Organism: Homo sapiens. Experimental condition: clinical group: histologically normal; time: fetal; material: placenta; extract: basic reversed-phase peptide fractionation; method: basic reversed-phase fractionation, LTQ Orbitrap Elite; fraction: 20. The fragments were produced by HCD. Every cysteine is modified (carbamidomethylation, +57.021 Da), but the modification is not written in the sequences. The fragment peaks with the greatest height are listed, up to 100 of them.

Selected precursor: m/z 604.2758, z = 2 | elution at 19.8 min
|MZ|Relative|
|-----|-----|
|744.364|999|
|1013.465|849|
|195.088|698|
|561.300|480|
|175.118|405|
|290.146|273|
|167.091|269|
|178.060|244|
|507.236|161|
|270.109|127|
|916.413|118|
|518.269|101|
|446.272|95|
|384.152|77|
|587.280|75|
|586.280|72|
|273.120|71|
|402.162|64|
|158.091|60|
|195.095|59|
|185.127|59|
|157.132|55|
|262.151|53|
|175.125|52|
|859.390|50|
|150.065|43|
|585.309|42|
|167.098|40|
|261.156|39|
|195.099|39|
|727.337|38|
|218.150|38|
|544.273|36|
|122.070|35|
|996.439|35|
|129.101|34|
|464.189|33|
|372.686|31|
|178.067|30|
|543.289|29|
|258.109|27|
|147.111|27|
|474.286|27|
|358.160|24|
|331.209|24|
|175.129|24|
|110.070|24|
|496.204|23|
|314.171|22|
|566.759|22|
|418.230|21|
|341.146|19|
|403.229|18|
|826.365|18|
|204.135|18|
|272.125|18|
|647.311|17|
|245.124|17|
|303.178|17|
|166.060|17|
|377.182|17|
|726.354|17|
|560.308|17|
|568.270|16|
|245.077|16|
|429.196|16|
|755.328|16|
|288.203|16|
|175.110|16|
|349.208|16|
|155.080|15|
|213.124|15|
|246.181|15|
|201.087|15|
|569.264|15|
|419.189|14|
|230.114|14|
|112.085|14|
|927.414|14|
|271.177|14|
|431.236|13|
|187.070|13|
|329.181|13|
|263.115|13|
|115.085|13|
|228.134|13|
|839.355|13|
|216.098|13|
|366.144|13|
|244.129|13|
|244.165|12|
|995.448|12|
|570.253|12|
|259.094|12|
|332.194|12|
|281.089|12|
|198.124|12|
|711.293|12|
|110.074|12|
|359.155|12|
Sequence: GHPGDPESQQR (confident, 99%)
Mods: none | Calculated mass: 1206.5378 Da | Mass error: -0.6 ppm | Taxon: Homo sapiens | Observed mass: 1206.537 Da
What each peak is:
175.118 y(1)+ +R
303.178 y(2)+ +Q
431.236 y(3)+ +Q
518.269 y(4)+ +S
647.311 y(5)+ +E
744.364 y(6)+ +P
372.686 y(6)++
859.390 y(7)+ +D
916.413 y(8)+ +G
1013.465 y(9)+ +P
507.236 y(9)++
195.088 b(2)+ +GH
464.189 b(5)+ +PGD
158.091 y(1)-NH3+
726.354 y(6)-H2O+
727.337 y(6)-NH3+
995.448 y(9)-H2O+
996.439 y(9)-NH3+
566.759 y(10)-H2O++
167.091 a(2)+
155.080 PG internal
216.098 SQ internal
270.109 PGD internal
496.204 PGDPE internal
570.253 PESQQ internal
110.070 Imm-H
112.085 Imm-R-NH3